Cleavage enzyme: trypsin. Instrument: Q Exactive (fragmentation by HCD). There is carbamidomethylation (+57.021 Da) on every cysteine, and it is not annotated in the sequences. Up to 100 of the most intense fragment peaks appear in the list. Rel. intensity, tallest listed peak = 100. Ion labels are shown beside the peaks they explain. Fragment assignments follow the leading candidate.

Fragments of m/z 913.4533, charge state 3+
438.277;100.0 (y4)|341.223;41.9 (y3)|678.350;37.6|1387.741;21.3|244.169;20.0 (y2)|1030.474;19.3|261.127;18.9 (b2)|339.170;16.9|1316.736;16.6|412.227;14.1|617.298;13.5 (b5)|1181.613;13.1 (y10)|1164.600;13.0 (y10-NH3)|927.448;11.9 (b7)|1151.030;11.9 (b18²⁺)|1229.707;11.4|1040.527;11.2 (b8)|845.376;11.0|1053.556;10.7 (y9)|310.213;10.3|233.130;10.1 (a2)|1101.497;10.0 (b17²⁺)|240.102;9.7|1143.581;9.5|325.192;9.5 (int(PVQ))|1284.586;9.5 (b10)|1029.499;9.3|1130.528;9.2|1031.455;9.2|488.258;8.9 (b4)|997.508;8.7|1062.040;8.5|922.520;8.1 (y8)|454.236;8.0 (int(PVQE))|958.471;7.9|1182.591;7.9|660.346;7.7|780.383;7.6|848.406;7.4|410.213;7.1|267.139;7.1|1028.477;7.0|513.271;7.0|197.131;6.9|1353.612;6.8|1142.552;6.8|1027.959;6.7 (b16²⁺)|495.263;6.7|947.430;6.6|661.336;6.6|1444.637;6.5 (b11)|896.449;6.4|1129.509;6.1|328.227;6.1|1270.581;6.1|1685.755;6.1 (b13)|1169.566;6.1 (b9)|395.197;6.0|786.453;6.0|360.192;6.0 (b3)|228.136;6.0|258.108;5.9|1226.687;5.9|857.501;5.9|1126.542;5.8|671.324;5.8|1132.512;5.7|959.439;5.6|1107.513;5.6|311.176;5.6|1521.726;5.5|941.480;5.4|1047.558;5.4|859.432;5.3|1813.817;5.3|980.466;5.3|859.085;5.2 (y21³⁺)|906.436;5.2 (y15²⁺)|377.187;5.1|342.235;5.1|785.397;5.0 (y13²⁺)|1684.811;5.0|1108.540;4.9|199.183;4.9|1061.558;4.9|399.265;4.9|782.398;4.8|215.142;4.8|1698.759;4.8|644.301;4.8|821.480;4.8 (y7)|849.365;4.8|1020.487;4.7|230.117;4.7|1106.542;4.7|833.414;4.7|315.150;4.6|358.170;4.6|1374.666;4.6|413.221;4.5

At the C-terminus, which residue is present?
K, lysine.

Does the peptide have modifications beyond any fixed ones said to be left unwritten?
Nope.

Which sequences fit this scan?
YPVQEYFLEDCIQMTHFVPPPK [98%]